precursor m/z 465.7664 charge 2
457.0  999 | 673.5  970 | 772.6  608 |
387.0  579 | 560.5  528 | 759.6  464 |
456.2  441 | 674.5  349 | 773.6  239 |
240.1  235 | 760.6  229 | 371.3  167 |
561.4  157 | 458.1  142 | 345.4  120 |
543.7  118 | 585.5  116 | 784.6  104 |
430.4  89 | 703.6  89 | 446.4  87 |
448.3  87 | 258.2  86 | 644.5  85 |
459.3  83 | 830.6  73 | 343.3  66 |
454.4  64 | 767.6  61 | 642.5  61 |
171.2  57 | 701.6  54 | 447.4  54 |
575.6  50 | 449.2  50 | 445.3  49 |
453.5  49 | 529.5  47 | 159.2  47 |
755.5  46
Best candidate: ASVLNDALK
How sure: confident
Monoisotopic mass: 929.5182 Da
Matched intensity: 68%
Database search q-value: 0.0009
Source protein: 40S ribosomal protein S15a (SELMODRAFT_228163, D8RPG1)
Residues whose order the peaks leave open: D6-L8
Peak labels: 457.0 is prec-H2O++, 673.5 is y6, 772.6 is y7, 387.0 is y7++, 560.5 is y5, 674.5 is y6 M+1, 773.6 is y7 M+1, 240.1 is b3-H2O, 371.3 is b4, 561.4 is y5 M+1, 784.6 is b8, 430.4 is y8++, 446.4 is y4, 258.2 is b3, 343.3 is a4, 767.6 is b8-NH3, 159.2 is b2, 755.5 is y7-NH3

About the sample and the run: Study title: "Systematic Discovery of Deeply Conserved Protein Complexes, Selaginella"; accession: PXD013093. The sample was obtained from Selaginella moellendorffii. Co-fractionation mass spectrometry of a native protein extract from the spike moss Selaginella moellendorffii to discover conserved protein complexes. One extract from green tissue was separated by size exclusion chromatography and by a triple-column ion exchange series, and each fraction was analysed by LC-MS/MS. Experimental condition: run type: fraction series; material: green tissue; extract: native protein extract, size exclusion chromatography; fraction: SEC fraction 23. Digestion was done with trypsin. Spectra from Orbitrap Fusion Lumos. Fragments were measured at unit resolution, so match them within 0.5 m/z.